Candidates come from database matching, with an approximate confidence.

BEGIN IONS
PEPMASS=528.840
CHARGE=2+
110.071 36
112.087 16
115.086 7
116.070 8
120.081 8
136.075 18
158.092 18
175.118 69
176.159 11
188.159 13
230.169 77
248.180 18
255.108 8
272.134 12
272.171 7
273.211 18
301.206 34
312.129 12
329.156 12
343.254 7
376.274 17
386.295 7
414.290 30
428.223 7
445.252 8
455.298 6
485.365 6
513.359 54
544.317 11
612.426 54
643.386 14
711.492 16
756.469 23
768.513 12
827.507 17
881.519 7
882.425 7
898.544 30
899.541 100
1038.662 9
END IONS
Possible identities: {"[+229.1629]-ALVVVGNR": "secure"}
Modifications: a TMT 6/10/11-plex tag on the N-terminus
Chemical formula: C44[13C]4H86N13[15N]O12
Theoretical neutral mass: 1055.6654 Da
Share of listed intensity explained: 59%
Cleavages seen: 7 of 7
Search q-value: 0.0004
Source protein: Small ribosomal subunit protein uS5m (NEMVEDRAFT_v1g199928, A7RP03)
Species: Nematostella vectensis
Residues the ladder does not order: none
Peak identities: 112.09 is imm(R-NH3) | 158.09 is y1-NH3 | 175.12 is y1 | 230.17 is tag ion | 272.13 is y2-NH3 | 273.21 is a1 | 301.21 is b1 | 329.16 is y3-NH3 | 386.30 is a2 | 414.29 is b2 | 428.22 is y4-NH3 | 445.25 is y4 | 485.37 is a3 | 513.36 is b3 | 544.32 is y5 | 612.43 is b4 | 643.39 is y6 | 711.49 is b5 | 756.47 is y7 | 768.51 is b6

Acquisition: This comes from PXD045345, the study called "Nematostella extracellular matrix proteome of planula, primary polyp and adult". This one is from Nematostella vectensis. Experimental condition: material: decellularized mesoglea (extracellular matrix). Protein cleavage by trypsin. Instrument: Q Exactive.